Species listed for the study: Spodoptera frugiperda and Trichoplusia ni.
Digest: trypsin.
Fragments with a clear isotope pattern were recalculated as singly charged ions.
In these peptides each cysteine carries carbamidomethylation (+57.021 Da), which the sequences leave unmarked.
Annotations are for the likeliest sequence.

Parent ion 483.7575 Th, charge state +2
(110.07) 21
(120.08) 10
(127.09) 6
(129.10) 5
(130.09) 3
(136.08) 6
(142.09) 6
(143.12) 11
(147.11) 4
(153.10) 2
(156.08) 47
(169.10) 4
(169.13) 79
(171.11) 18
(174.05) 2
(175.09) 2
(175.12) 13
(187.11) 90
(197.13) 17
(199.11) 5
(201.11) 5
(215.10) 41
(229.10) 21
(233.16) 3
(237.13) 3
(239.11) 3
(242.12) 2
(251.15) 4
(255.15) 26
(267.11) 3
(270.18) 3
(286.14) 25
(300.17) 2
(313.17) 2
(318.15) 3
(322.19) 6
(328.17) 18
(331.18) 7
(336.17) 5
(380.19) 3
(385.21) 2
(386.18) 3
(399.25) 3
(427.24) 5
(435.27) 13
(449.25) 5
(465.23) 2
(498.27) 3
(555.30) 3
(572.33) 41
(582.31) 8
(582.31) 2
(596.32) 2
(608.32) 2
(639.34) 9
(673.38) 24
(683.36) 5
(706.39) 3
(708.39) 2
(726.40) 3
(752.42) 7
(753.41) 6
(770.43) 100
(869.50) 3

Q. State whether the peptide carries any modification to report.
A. No reportable modification.

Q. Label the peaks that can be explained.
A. 110.07 [Imm-H] | 156.08 [y1] | 187.11 [a2] | 215.10 [b2] | 237.13 [y2-H2O] | 242.12 [y4++] | 255.15 [y2] | 270.18 [VAV internal] | 286.14 [b3] | 328.17 [VPM internal] | 385.21 [b4] | 386.18 [y3] | 427.24 [VVPM internal] | 465.23 [y4-H2O] | 582.31 [y5] | 752.42 [y7]

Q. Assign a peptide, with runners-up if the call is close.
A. DVAVVPMVH (confident, 99%)

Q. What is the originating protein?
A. RNA polymerase II subunit A C-terminal domain phosphatase (LOC118265705, A0A2H1VB77, Spodoptera frugiperda), residues 108 to 116; number of other genes with the same peptide: 1.

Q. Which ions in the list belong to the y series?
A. y1, y2, y3, y4, y5 and y7.

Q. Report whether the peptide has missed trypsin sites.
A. The peptide contains none.